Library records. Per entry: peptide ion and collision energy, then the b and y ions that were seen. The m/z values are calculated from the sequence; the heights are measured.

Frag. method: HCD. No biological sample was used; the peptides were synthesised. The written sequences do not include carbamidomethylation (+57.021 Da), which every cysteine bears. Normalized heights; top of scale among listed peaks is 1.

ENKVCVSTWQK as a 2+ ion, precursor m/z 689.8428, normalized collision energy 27
add_peak(908.429, 1.00) y7
add_peak(1007.498, 0.67) y8
add_peak(568.300, 0.40) y9++
add_peak(649.330, 0.39) y5
add_peak(471.256, 0.29) b4
add_peak(625.322, 0.27) y10++
add_peak(748.399, 0.21) y6
add_peak(147.113, 0.18) y1
add_peak(275.171, 0.14) y2
add_peak(461.251, 0.13) y3
add_peak(562.298, 0.12) y4
add_peak(372.188, 0.10) b3
add_peak(730.355, 0.09) b6
add_peak(1135.593, 0.09) y9
add_peak(631.287, 0.08) b5
add_peak(244.093, 0.07) b2
add_peak(1232.573, 0.07) b10
add_peak(817.387, 0.06) b7
add_peak(918.435, 0.03) b8
add_peak(1104.514, 0.03) b9

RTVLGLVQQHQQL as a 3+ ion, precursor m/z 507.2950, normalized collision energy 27
add_peak(640.414, 1.00) b6
add_peak(527.330, 0.50) b5
add_peak(694.891, 0.21) b12++
add_peak(739.482, 0.18) b7
add_peak(781.395, 0.16) y6
add_peak(630.862, 0.14) b11++
add_peak(132.102, 0.09) y1
add_peak(525.278, 0.08) y4
add_peak(653.337, 0.07) y5
add_peak(320.711, 0.06) b6++
add_peak(357.224, 0.05) b3
add_peak(370.245, 0.05) b7++
add_peak(470.309, 0.05) b4
add_peak(498.303, 0.05) b9++
add_peak(880.464, 0.05) y7
add_peak(391.201, 0.04) y6++
add_peak(440.735, 0.04) y7++
add_peak(631.864, 0.04) y11++
add_peak(566.833, 0.03) b10++
add_peak(260.160, 0.02) y2
add_peak(264.169, 0.02) b5++
add_peak(388.219, 0.02) y3
add_peak(867.541, 0.02) b8
add_peak(995.600, 0.01) b9

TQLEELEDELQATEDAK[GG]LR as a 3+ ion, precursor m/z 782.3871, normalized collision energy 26
add_peak(230.114, 1.00) b2
add_peak(946.495, 0.66) y7
add_peak(1017.532, 0.66) y8
add_peak(1058.524, 0.65) y17++
add_peak(845.448, 0.35) y6
add_peak(716.405, 0.34) y5
add_peak(1001.982, 0.31) y16++
add_peak(1145.591, 0.30) y9
add_peak(1087.479, 0.29) b9
add_peak(343.198, 0.26) b3
add_peak(937.461, 0.20) y15++
add_peak(601.283, 0.18) b5
add_peak(872.939, 0.16) y14++
add_peak(816.397, 0.15) y13++
add_peak(601.378, 0.14) y4
add_peak(288.203, 0.13) y2
add_peak(472.240, 0.13) b4
add_peak(530.341, 0.13) y3
add_peak(843.409, 0.12) b7
add_peak(175.119, 0.11) y1
add_peak(714.367, 0.11) b6
add_peak(509.270, 0.10) y8++
add_peak(1200.563, 0.09) b10
add_peak(1258.675, 0.09) y10
add_peak(473.751, 0.08) y7++
add_peak(573.299, 0.08) y9++
add_peak(958.436, 0.08) b8
add_peak(751.876, 0.07) y12++
add_peak(629.841, 0.05) y10++
add_peak(1502.745, 0.04) y12
add_peak(694.362, 0.02) y11++
add_peak(1029.479, 0.02) b17++
add_peak(1387.718, 0.02) y11